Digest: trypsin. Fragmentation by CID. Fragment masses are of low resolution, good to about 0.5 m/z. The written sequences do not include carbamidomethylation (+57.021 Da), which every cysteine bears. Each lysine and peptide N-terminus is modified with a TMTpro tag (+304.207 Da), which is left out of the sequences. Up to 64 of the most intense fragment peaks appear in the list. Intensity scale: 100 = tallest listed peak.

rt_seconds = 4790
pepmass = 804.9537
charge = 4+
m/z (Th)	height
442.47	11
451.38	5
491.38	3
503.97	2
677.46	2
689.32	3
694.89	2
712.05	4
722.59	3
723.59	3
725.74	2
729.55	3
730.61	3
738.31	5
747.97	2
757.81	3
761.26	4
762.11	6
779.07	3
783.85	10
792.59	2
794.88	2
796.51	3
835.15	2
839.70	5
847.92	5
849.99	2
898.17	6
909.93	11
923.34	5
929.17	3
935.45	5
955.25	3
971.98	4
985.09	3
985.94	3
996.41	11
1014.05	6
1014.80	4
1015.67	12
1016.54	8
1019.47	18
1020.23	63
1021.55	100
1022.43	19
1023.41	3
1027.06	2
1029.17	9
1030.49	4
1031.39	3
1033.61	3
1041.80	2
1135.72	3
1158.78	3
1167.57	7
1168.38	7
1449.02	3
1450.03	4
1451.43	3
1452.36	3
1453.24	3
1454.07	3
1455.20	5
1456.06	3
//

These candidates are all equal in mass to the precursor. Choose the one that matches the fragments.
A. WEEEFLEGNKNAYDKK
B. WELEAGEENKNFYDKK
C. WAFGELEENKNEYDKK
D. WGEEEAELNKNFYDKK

D, that is, WGEEEAELNKNFYDKK.

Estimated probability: 0.98
Peaks accounted for: y1 = 451.38 | y2²⁺ = 442.47 | y8²⁺ = 985.09 | y9²⁺ = 1041.80 | y15³⁺ = 909.93 | b1 = 491.38 | b3 = 677.46 | b5 = 935.45 | b7 = 1135.72 | b10²⁺ = 898.17 | b11²⁺ = 955.25 | b14²⁺ = 1167.57 | b12-H2O²⁺ = 1019.47